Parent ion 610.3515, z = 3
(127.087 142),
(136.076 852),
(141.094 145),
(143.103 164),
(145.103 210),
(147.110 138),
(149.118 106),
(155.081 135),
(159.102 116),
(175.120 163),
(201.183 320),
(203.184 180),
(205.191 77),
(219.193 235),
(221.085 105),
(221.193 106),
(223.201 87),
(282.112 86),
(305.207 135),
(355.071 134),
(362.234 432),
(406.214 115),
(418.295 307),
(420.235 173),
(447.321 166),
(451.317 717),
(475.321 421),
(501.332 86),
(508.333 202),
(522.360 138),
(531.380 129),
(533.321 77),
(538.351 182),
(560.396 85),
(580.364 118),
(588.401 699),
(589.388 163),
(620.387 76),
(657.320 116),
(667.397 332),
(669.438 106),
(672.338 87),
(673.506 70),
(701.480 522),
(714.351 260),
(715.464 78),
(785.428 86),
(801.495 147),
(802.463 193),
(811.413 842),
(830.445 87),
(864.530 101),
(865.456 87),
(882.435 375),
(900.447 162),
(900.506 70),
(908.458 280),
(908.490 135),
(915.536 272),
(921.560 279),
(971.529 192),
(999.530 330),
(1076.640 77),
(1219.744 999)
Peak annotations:
- 451.317: y1 +K[+304.2054]
- 508.333: y2 +G
- 714.351: y4 +GC[+45.9877]
- 811.413: y5 +P
- 406.214: y5^2
- 908.458: y6 +P
- 362.234: b1 +[+304.2054]-G
- 475.321: b2 +I
- 588.401: b3 +L
- 701.480: b4 +L
- 921.560: b6 +YG
- 447.321: a2
- 127.087: internal-GP-CO
- 155.081: internal-GP
- 136.076: imm Y
Proposed sequence: [+304.2054]-GILLYGPPGC[+45.9877]GK[+304.2054]
Chance of being right: 99%
Close rivals: none found
Elemental formula: C69[13C]14H137N19[15N]2O20S2
Monoisotopic mass: 1828.0201 Da
Mass error: +6.9 ppm
Explained intensity: 43%
Bonds covered: 9 of 11
Organism: Homo sapiens
Residues the ladder does not order: Y5-G6, G9-C10

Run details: The sample was sourced from Homo sapiens. Proteins were digested with trypsin. The mass spectrometer used for acquisition was TripleTOF 5600.